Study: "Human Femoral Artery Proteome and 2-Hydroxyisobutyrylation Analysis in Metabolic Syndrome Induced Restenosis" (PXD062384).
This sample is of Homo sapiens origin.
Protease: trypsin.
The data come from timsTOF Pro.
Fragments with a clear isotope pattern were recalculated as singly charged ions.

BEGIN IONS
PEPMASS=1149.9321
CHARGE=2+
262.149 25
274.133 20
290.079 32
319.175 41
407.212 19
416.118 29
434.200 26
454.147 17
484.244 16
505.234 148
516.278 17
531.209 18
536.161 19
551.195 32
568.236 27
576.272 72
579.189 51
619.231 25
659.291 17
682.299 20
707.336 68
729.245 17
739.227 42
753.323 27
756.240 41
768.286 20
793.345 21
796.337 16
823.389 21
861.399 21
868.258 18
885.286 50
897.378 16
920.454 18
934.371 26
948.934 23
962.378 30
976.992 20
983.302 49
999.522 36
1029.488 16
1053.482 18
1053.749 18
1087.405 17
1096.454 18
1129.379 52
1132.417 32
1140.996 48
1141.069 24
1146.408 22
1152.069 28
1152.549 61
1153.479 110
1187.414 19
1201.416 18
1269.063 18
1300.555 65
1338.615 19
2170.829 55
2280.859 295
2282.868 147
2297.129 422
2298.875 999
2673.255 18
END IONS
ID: QC(+57.02)SGYC(+57.02)ENFGTC(+57.02)QMAADGSR
Chance of being right: 0.99
Precursor mass error: -2.7 ppm
Explained intensity: 52%
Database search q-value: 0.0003
Protein: Prolow-density lipoprotein receptor-related protein 1 (LRP1, Q07954)
Observed mass: 2297.850 Da
Annotation:
y2	262.15
y3	319.18
b4-NH3	416.12
y4	434.20
y5	505.23
internal-C(+57.02)ENF	551.20
y11-H2O^2	568.24
y6	576.27
b5-NH3	579.19
b6-NH3	739.23
b6	756.24
b7-NH3	868.26
b7	885.29
y17^2	962.38
y10	1096.45
b9-NH3	1129.38
b9	1146.41
y11	1153.48
y12	1300.56
y19	2170.83
p	2298.88